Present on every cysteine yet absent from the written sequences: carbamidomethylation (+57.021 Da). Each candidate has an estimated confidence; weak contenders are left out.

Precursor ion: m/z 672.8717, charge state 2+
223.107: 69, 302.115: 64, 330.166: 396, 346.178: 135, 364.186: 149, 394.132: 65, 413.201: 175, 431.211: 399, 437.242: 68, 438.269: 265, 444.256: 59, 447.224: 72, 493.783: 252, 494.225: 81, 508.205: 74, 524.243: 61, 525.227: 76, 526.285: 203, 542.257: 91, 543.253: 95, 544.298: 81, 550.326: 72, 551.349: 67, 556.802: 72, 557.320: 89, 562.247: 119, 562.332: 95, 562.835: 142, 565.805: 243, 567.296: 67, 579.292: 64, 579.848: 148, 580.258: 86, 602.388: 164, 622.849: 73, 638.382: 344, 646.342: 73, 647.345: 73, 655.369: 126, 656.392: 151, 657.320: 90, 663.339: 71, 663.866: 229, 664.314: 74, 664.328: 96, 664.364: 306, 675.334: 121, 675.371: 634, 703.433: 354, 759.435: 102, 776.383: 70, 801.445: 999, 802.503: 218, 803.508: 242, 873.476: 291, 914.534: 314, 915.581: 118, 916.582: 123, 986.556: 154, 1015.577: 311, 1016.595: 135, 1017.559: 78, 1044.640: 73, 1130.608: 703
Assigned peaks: 438.269: y3 +YKK | 551.349: y4 +I | 638.382: y5 +S | 801.445: y6 +Y | 914.534: y7 +I | 1015.577: y8 +T | 1130.608: y9 +D | 565.805: y9++ | 330.166: b3 +TID | 431.211: b4 +T | 544.298: b5 +I | 556.802: y9-H2O++ | 413.201: b4-H2O | 526.285: b5-H2O | 776.383: b7-H2O | 663.866: parent-H2O++ | 664.364: parent-NH3++ | 364.186: IYS internal
Possible identities:
- TIDTIYSIYKK: secure
Mods: none; Formula: C63H101N13O19; Theoretical neutral mass: 1343.7337 Da; Mass error: -3.6 ppm; Share of listed intensity explained: 48%; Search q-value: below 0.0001; Precursor neutral mass: 1343.729 Da; Residues the ladder does not order: T1-I2, Y9-K11

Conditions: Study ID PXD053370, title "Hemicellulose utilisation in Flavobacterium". Material from Flavobacterium sp. F52 was analysed. Recorded for this sample: material: whole cells; medium: minimal A medium with glucose. The sample was digested using trypsin. What were the spectra measured on? Orbitrap Fusion.